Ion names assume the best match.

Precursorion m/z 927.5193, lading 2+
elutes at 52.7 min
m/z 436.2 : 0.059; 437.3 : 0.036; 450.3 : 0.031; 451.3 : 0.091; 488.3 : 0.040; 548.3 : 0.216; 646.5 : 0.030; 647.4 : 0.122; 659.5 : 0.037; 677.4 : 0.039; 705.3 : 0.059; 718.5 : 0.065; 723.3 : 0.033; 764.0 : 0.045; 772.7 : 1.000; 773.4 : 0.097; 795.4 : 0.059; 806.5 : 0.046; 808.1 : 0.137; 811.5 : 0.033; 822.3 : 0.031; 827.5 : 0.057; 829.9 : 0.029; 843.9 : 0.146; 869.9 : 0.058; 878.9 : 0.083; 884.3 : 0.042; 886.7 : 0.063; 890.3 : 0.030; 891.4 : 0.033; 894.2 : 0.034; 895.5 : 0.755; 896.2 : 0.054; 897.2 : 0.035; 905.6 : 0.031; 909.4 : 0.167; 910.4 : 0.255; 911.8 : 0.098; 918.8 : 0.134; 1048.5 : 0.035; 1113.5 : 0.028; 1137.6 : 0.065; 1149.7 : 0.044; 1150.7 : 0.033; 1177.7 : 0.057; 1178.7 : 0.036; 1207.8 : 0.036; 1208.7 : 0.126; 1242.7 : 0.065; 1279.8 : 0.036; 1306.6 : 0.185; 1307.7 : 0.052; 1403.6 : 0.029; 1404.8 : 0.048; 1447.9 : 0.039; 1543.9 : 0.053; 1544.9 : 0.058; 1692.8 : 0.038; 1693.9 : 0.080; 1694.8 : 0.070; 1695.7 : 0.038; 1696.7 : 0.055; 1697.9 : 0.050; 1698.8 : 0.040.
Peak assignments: y2 = 548.3; b9 = 1306.6; parent-H2O++ = 918.8; y1 = 451.3; b8 = 1177.7; b9 13C = 1307.7; y10-NH3 = 1404.8; y4 = 806.5; y3-H2O = 659.5; b8 13C = 1178.7; b7 = 1048.5; b5 = 822.3
Peptide candidates: {"[TMTpro]-QM[Oxidation]GGQLLEEPK[TMTpro]": "probable, 90%"}
Chemical formula: C68[13C]14H138N16[15N]4O25S; Precursor error: +1.4 ppm; Explained intensity: 17%; Bond coverage: 5 of 10; Source protein: Netrin receptor UNC5C (UNC5C, O95185); Protein positions: 720-730; Organism: Homo sapiens; Neutral mass: 1853.024 Da

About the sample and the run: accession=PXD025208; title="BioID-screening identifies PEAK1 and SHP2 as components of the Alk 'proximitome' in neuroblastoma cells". Derived from Homo sapiens. Experimental condition: strain: neuroblastoma cell line expressing inducible ALK-BirA*; material: cells; extract: streptavidin pull-down of biotinylated proteins. The protein sample was treated with trypsin for digestion. Spectra were acquired by CID fragmentation; the instrument was Orbitrap Fusion Lumos. The fragment scans are low resolution (about ±0.5 m/z).